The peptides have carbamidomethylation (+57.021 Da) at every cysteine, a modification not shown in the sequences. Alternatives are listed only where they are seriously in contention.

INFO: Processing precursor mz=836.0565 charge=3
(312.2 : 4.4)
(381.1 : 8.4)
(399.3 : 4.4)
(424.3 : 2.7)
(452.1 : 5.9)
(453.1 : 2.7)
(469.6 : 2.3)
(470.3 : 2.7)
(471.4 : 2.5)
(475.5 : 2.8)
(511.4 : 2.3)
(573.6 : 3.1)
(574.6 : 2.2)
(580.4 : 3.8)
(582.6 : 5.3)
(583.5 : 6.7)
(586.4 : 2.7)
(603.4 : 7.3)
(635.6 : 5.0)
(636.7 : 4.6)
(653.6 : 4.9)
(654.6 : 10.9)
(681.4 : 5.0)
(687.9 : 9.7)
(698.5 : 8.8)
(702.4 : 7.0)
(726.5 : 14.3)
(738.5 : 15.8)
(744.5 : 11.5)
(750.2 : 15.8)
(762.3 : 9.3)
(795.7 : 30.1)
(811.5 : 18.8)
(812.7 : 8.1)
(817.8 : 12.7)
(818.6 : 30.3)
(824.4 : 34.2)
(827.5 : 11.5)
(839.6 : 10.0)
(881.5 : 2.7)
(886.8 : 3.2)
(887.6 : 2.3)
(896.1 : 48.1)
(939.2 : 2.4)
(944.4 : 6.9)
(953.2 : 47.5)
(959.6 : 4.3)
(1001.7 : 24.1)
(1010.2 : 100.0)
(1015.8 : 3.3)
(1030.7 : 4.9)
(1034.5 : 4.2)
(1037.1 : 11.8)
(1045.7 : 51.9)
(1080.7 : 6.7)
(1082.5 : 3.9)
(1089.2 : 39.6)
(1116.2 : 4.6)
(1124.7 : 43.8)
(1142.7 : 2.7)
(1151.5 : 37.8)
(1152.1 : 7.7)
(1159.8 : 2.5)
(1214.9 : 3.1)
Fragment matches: b_3-H2O = 312.2; y_4 = 475.5; y_10++ = 580.4; y_5 = 603.4; y_12++ = 687.9; y_6 = 702.4; y_20+++ = 726.5; y_13++ = 738.5; y_21+++ = 750.2; y_14++ = 795.7; b_8-H2O = 811.5; y_15++ = 839.6; y_16++ = 896.1; y_17++ = 953.2; y_8 = 959.6; y_18++ = 1010.2; y_9 = 1030.7; y_19++ = 1045.7; y_20++ = 1089.2; y_21++ = 1124.7; y_10-NH3 = 1142.7; y_10 = 1159.8
Interpretation: EEASANNLSDTSQEAQEVQEAKK, 0.99
Mass error: +0.4 ppm
Share of listed intensity explained: 59%
Cleavages seen: 16 of 22
Protein match: Uncharacterized protein (NWMN_1631, A0A0H3KH29)

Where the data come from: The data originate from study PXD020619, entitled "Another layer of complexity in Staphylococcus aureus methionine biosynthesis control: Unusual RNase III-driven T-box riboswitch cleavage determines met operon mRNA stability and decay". Species of origin: Staphylococcus aureus subsp. aureus str. Newman. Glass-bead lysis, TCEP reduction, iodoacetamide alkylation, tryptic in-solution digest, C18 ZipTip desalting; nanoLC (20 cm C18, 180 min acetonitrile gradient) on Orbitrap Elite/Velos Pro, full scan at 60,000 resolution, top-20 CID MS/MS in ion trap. The peptides come from proteins digested with trypsin. MS2 resolution: low (0.5 m/z tolerance).